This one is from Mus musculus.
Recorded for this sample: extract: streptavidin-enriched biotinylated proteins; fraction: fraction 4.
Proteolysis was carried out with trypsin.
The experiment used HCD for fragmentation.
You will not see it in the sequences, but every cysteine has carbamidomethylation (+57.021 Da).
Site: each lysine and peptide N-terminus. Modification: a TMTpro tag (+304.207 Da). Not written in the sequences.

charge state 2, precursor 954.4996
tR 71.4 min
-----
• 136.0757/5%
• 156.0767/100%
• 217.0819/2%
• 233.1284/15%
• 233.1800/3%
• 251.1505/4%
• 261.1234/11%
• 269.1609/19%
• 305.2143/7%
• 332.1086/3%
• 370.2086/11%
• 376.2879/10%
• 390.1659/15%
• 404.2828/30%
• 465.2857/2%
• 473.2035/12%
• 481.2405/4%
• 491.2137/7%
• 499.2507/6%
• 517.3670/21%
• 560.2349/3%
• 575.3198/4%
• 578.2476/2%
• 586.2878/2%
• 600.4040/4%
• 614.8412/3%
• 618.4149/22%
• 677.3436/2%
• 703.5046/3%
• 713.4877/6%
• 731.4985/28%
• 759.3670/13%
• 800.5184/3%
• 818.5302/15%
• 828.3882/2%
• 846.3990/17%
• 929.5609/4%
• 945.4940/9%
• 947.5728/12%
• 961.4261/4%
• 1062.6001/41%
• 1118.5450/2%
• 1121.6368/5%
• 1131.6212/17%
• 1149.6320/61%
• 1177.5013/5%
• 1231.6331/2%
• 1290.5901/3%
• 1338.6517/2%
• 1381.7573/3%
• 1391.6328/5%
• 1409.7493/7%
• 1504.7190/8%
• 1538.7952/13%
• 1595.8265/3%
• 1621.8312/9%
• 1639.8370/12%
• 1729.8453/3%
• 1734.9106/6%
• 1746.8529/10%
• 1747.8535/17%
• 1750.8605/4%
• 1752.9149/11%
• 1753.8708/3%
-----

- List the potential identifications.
  VLTLSEDSPYETLH
Est. probability: 99%

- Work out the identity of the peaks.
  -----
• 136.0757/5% imm. Y
• 156.0767/100% y1
• 217.0819/2% internal SE
• 233.1284/15% internal PY-CO
• 233.1800/3% n/a
• 251.1505/4% y2-H2O
• 261.1234/11% internal PY
• 269.1609/19% y2
• 305.2143/7% whole tag
• 332.1086/3% internal SED
• 370.2086/11% y3
• 376.2879/10% a1
• 390.1659/15% internal PYE
• 404.2828/30% b1
• 465.2857/2% n/a
• 473.2035/12% n/a
• 481.2405/4% y4-H2O
• 491.2137/7% internal PYET
• 499.2507/6% y4
• 517.3670/21% b2
• 560.2349/3% n/a
• 575.3198/4% n/a
• 578.2476/2% n/a
• 586.2878/2% n/a
• 600.4040/4% b3-H2O
• 614.8412/3% n/a
• 618.4149/22% b3
• 677.3436/2% n/a
• 703.5046/3% a4
• 713.4877/6% b4-H2O
• 731.4985/28% b4
• 759.3670/13% y6
• 800.5184/3% b5-H2O
• 818.5302/15% b5
• 828.3882/2% y7-H2O
• 846.3990/17% y7
• 929.5609/4% b6-H2O
• 945.4940/9% precursor-H2O++
• 947.5728/12% b6
• 961.4261/4% y8
• 1062.6001/41% b7
• 1118.5450/2% n/a
• 1121.6368/5% a8
• 1131.6212/17% b8-H2O
• 1149.6320/61% b8
• 1177.5013/5% y10
• 1231.6331/2% n/a
• 1290.5901/3% y11
• 1338.6517/2% n/a
• 1381.7573/3% a10
• 1391.6328/5% y12
• 1409.7493/7% b10
• 1504.7190/8% y13
• 1538.7952/13% b11
• 1595.8265/3% n/a
• 1621.8312/9% b12-H2O
• 1639.8370/12% b12
• 1729.8453/3% n/a
• 1734.9106/6% b13-H2O
• 1746.8529/10% n/a
• 1747.8535/17% n/a
• 1750.8605/4% n/a
• 1752.9149/11% b13
• 1753.8708/3% n/a
-----

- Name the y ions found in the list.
  y1, y2, y3, y4, y6, y7, y8, y10, y11, y12 and y13.

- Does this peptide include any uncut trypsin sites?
  None present.

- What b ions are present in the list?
  b1, b2, b3, b4, b5, b6, b7, b8, b10, b11, b12 and b13.

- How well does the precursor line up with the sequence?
  By calculation the m/z is 954.4997, which means an error of -0.1 ppm.